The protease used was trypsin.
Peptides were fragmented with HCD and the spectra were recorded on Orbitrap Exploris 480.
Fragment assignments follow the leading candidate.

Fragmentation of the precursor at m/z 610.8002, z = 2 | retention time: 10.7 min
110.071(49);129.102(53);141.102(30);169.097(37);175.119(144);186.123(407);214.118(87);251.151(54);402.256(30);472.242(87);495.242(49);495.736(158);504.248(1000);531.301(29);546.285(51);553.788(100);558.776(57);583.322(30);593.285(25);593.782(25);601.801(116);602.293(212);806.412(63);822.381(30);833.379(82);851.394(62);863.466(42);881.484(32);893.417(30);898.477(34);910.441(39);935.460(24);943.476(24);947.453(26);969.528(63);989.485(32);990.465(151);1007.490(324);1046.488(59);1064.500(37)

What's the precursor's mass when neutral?
Neutral mass = 2 × (m/z − 1.00728) = 1219.586 Da.

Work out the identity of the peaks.
175.119 y1; 402.256 y3; 531.301 y4; 910.441 y7; 1007.490 y8; 504.248 y8++; 553.788 y9++; 214.118 b2; 1046.488 b9; 893.417 y7-NH3; 989.485 y8-H2O; 990.465 y8-NH3; 495.242 y8-H2O++; 495.736 y8-NH3++; 186.123 a2; 601.801 prec-H2O++; 602.293 prec-NH3++

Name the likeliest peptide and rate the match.
1. NVPSYEEARR (good)

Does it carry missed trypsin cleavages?
After R9; 1 in total.

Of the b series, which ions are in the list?
b2 and b9.

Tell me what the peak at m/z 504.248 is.
m/z 504.248 is labelled y8++, which refers to the last 8 residues (PSYEEARR), charge 2+.